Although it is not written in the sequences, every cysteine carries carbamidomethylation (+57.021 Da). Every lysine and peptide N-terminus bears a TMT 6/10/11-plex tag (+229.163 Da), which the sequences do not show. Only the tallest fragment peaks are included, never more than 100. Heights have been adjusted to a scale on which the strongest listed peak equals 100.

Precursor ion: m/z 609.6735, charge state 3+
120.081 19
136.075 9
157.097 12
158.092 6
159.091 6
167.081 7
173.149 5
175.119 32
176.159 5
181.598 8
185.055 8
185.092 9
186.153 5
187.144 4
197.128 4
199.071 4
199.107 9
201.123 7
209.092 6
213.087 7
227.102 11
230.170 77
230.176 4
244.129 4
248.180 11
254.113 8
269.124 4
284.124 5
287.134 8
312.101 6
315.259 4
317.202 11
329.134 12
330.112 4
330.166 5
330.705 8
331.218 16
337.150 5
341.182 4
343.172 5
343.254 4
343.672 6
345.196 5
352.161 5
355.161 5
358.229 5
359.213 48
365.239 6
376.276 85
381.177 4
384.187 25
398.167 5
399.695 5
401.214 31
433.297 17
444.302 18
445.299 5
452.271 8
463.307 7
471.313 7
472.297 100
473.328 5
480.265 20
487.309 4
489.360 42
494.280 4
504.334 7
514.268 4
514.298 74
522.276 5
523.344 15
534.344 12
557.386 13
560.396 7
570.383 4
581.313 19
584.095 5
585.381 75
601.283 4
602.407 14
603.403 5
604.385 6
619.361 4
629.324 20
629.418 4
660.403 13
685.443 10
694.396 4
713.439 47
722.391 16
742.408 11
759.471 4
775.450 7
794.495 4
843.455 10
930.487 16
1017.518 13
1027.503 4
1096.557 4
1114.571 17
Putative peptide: ELLQPSSTLDIPER
Probability correct: 99%
Elemental formula: C77[13C]4H136N19[15N]O27
Calculated mass: 1825.9988 Da
Mass error: -0.1 ppm
Bond coverage: 12 of 13
Matched peaks:
157.097: internal-PS-CO
158.092: y1-NH3
167.081: internal-PS-H2O
175.119: y1
185.092: internal-PS
199.107: internal-PE-CO
209.092: internal-PE-H2O
227.102: internal-PE
230.170: intact tag
287.134: y2-NH3
330.166: internal-TLD
331.218: a1
359.213: b1
384.187: y3-NH3
401.214: y3
444.302: a2
472.297: b2
514.298: y4
557.386: a3
585.381: b3
601.283: internal-PSSTLD
629.324: y5
685.443: a4
713.439: b4
742.408: y6
843.455: y7
930.487: y8
1017.518: y9
1096.557: y10-H2O
1114.571: y10

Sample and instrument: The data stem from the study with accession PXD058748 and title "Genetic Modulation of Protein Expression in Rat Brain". The sample comes from Rattus norvegicus. The sample: material: whole brain. Protein digestion was performed with trypsin. Fragmentation: HCD; instrument: Orbitrap Fusion.